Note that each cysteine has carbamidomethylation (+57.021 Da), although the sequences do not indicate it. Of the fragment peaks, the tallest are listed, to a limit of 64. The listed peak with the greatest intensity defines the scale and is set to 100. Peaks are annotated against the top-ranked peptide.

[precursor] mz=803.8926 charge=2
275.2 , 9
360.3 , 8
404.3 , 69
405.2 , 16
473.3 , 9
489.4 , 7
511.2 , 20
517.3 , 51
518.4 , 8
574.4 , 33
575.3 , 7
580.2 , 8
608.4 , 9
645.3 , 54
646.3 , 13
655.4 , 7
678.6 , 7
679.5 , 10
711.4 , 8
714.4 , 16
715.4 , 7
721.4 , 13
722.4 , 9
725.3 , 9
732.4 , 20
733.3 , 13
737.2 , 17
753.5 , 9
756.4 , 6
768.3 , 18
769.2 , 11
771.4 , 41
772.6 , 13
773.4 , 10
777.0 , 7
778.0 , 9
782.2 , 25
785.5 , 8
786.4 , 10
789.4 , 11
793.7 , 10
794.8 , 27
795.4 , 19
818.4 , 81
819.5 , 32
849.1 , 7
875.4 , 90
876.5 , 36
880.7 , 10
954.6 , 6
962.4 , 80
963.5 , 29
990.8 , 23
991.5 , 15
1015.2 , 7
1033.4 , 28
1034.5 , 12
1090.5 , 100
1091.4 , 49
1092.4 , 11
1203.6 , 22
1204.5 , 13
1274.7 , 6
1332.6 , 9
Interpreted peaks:
275.2 y2
360.3 a3
404.3 y3
405.2 y3 iso1
489.4 a4
517.3 y4 or b4
645.3 b5
646.3 y5
732.4 a6
794.8 parent-18(2+)
962.4 y8
963.5 y8 iso1
1090.5 y9 or b9
1203.6 b10
1204.5 b10 iso1
1332.6 b11
Plausible peptides: {"KQMEKDNSELEQK": "high"}
Calculated monoisotopic mass: 1605.7668 Da; Explained intensity: 39%; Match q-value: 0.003; Source protein: DNA repair protein RAD50 (Rad50, Q9JIL8); Position in protein: 280-292; Neutral mass: 1605.771 Da; Order not shown by the fragments: K1-K5, D6-S8, E9-L10, Q12-K13

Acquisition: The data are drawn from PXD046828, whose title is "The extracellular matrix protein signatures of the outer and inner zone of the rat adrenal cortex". The sample was prepared from Rattus norvegicus. Experimental condition: strain: Sprague-Dawley; extract: decellularized extracellular matrix; sex: female. Protease used: trypsin. The measurements used LTQ Orbitrap Velos as the mass spectrometer and CID for fragmentation. Fragment masses are of low resolution, good to about 0.5 m/z.